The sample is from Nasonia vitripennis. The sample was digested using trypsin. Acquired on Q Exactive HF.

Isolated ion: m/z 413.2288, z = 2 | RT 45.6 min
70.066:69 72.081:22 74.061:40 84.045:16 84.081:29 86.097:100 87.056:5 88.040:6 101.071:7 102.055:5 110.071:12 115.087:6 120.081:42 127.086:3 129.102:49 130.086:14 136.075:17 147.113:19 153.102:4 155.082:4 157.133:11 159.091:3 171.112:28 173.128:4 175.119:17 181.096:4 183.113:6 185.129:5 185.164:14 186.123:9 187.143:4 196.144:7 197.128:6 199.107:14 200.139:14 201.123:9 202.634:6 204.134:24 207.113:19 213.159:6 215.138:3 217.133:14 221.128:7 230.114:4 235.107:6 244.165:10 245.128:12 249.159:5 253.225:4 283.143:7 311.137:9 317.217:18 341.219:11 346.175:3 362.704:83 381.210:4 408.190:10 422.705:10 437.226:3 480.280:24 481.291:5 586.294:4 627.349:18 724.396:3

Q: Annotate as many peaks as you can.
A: 147.113 = y1, 204.134 = y2, 317.217 = y3, 480.280 = y4, 627.349 = y5, 724.396 = y6, 362.704 = y6 2+, 199.107 = b2, 346.175 = b3, 129.102 = y1-H2O, 130.086 = y1-NH3, 186.123 = y2-H2O, 181.096 = b2-H2O, 74.061 = a1, 171.112 = a2, 217.133 = int PF-CO, 245.128 = int PF, 283.143 = int FY-CO, 311.137 = int FY, 408.190 = int PFY, 70.066 = immonium P, 84.081 = immonium K-NH3, 86.097 = immonium L/I, 120.081 = immonium F, 136.075 = immonium Y

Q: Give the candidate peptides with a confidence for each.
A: TPFYLGK (0.99)